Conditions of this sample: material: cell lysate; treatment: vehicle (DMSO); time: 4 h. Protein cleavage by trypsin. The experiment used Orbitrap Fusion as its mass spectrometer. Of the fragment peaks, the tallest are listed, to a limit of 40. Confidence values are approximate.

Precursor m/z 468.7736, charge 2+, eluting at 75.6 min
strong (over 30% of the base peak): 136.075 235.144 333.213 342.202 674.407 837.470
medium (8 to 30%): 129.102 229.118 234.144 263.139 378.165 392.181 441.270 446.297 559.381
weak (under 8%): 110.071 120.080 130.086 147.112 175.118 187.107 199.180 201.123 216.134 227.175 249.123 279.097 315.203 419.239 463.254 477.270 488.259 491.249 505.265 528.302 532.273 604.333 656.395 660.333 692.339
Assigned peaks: a2+ at 235.144, y6+ at 674.407, imm. Y at 136.075, y7+ at 837.470, y3+ at 333.213, internal-DII at 342.202, y2+ at 234.144, y5+ at 559.381, y4+ at 446.297, b2+ at 263.139, b3+ at 378.165, internal-DI at 229.118, internal-DIIV at 441.270, internal-YDI at 392.181, y1-H2O+ at 129.102, internal-YDII at 505.265, y1+ at 147.112, internal-DI-CO at 201.123, b4+ at 491.249, b5+ at 604.333, internal-YD at 279.097, y2-H2O+ at 216.134, internal-II at 227.175, y1-NH3+ at 130.086, y6-H2O+ at 656.395, y7++ at 419.239, internal-II-CO at 199.180, y3-H2O+ at 315.203, internal-VS at 187.107, a4+ at 463.254
Likeliest peptide: VYDIIVSK
Confidence: confident
Calculated monoisotopic mass: 935.5328 Da; Mass error: -0.1 ppm; Matched intensity: 94%; Backbone bonds with an ion: 7 of 7; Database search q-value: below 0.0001; Observed mass: 935.533 Da; Order not shown by the fragments: none